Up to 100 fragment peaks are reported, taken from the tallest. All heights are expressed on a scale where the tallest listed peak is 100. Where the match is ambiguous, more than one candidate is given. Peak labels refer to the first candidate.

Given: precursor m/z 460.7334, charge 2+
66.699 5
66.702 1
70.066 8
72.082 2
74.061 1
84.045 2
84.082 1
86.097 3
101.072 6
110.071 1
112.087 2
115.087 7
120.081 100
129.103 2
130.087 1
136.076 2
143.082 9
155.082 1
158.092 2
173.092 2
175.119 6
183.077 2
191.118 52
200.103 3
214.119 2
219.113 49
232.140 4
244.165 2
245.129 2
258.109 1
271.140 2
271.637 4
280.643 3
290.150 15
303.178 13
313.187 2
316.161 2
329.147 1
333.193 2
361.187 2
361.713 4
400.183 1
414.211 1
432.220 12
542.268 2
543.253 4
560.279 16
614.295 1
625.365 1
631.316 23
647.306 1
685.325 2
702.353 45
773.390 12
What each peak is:
| m/z | ion |
|---|---|
| 84.045 | immonium E-H2O |
| 101.072 | immonium Q |
| 112.087 | immonium R-NH3 |
| 115.087 | int. AA-CO |
| 120.081 | immonium F |
| 143.082 | int. AA |
| 158.092 | y1-NH3 |
| 175.119 | y1 |
| 191.118 | a2 |
| 200.103 | int. AQ |
| 214.119 | int. AAA |
| 219.113 | b2 |
| 232.140 | y2 |
| 258.109 | int. QE |
| 271.140 | int. AAQ |
| 271.637 | y5-H2O^2 |
| 280.643 | y5^2 |
| 290.150 | b3 |
| 303.178 | y3 |
| 316.161 | y6^2 |
| 329.147 | int. AQE |
| 333.193 | a4 |
| 361.187 | b4 |
| 400.183 | int. AAQE |
| 414.211 | y4-H2O |
| 432.220 | y4 |
| 542.268 | y5-H2O |
| 543.253 | y5-NH3 |
| 560.279 | y5 |
| 614.295 | y6-NH3 |
| 631.316 | y6 |
| 685.325 | y7-NH3 |
| 702.353 | y7 |
| 773.390 | y8 |
Possible sequences: {"FAAAQEAGR": 0.99}
PTMs: none
Formula: C39H61N13O13
Cleavages seen: 8 of 8
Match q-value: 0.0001
Taxon: Myxococcus xanthus
Neutral mass: 919.452 Da
Stretches of unproven order: none

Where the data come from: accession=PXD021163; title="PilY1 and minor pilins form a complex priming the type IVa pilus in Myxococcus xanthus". Organism of origin: Myxococcus xanthus DK 1622. Experimental condition: strain: DK1622 derivative. Digestion was done with trypsin. The instrument in this experiment was Q Exactive.